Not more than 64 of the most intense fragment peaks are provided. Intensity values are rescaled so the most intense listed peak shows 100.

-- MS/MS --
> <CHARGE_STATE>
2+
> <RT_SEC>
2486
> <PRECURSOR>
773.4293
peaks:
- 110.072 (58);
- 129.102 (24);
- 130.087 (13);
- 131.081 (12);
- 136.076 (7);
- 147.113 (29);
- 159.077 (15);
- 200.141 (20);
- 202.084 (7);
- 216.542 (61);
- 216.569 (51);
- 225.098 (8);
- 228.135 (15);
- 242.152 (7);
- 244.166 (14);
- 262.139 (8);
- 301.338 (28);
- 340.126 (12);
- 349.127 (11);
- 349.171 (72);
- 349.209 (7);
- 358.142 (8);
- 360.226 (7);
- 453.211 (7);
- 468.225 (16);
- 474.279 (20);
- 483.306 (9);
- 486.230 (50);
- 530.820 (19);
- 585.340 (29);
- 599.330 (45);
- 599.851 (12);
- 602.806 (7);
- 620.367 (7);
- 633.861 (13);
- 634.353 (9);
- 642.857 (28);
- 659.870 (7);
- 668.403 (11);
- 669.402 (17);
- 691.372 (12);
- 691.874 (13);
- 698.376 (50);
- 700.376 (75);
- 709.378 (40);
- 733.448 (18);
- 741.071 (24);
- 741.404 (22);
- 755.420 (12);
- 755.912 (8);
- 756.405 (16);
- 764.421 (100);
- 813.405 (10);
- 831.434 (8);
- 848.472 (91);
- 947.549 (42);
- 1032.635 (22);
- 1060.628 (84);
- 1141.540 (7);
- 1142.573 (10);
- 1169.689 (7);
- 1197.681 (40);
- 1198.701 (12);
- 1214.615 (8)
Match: NIVRLHDVLHSDK [very high]
Mass error: +1.1 ppm; Share of listed intensity explained: 66%; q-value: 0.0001; Organism: Mus musculus; Stretches of unproven order: N1-I2, V3-R4, L5-H6
Labelled peaks: 110.072 immonium H, 129.102 y1-H2O, 130.087 y1-NH3, 147.113 y1, 200.141 a2, 225.098 int HS, 228.135 b2, 262.139 y2, 340.126 int HSD, 349.171 y3, 453.211 int LHSD, 468.225 y4-H2O, 474.279 b8++, 483.306 b4, 486.230 y4, 530.820 b9++, 633.861 b11-H2O++, 634.353 b11-NH3++, 642.857 b11++, 659.870 y11++, 691.372 b12-H2O++, 691.874 b12-NH3++, 698.376 y6, 700.376 b12++, 733.448 b6, 764.421 precursor-H2O++, 813.405 y7, 831.434 b7-NH3, 848.472 b7, 947.549 b8, 1032.635 a9, 1060.628 b9, 1169.689 a10, 1197.681 b10

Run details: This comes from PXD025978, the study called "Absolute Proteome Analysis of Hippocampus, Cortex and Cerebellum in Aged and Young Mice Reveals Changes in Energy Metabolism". The sample derives from Mus musculus. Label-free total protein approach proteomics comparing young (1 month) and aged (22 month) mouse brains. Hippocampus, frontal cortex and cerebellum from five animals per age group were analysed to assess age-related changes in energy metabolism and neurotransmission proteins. The sample: strain: C57BL/10J; extract: SDS lysate, MED FASP LysC and trypsin digest. The proteins were cleaved with trypsin. Instrument used: Q Exactive HF. Fragmentation used: HCD.